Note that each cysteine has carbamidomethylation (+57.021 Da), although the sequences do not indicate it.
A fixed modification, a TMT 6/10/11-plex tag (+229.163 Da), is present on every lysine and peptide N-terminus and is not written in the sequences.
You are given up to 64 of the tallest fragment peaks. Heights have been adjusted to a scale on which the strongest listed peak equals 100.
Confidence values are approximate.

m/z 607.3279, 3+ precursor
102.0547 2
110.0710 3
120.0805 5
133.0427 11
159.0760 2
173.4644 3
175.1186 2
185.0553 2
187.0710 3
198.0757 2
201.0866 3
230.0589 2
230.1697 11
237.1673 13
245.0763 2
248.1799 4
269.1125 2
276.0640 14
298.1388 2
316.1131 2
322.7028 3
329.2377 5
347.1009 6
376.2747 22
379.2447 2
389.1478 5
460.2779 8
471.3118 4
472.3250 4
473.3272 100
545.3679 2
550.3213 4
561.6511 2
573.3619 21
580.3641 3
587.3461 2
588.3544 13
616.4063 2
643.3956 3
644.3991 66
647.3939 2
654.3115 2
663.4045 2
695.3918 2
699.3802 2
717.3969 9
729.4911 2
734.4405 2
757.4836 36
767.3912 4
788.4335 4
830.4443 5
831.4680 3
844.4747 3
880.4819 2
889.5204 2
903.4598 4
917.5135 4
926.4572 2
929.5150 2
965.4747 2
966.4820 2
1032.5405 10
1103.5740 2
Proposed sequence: VMLALCDAEDPK - confident
Chemical formula: C73[13C]8H136N16[15N]2O24S2
Precursor error: -0.4 ppm
Explained intensity: 82%
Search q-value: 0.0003
Protein match: UNC-45/Cro1/She4 central domain-containing protein (CTHT_0004450, G0RXV7)
Organism: Chaetomium thermophilum
Measured neutral mass: 1818.962 Da
Residues whose order the peaks leave open: none
Peaks accounted for: 473.3272: y2; 644.3991: b4; 757.4836: b5; 376.2747: y1; 573.3619: b3; 276.0640: int. CD; 588.3544: y3; 237.1673: y2²⁺; 133.0427: imm(C(cam)); 230.1697: tag ion; 1032.5405: b7; 717.3969: y4; 460.2779: b2; 347.1009: int. CDA; 389.1478: int. LCD; 329.2377: b1; 917.5135: b6; 903.4598: y6; 788.4335: y5; 187.0710: int. DA; 201.0866: int. AE; 616.4063: a4; 316.1131: int. DAE; 729.4911: a5; 159.0760: int. DA-CO; 699.3802: y4-H2O; 889.5204: a6; 1103.5740: b8; 545.3679: a3; 245.0763: int. ED; 102.0547: imm(E)

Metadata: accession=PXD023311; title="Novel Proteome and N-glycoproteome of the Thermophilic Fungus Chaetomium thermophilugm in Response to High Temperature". Material from Thermochaetoides thermophila was analysed. Sample conditions: strain: CGMCC 3.17990; material: mycelium; medium: CCM medium; time: 3 days growth; temperature: 30, 50 and 55 °C mixed in one TMT set; fraction: 13. Proteolytic enzyme: trypsin. The spectra come from Q Exactive Plus, and fragmentation was by HCD.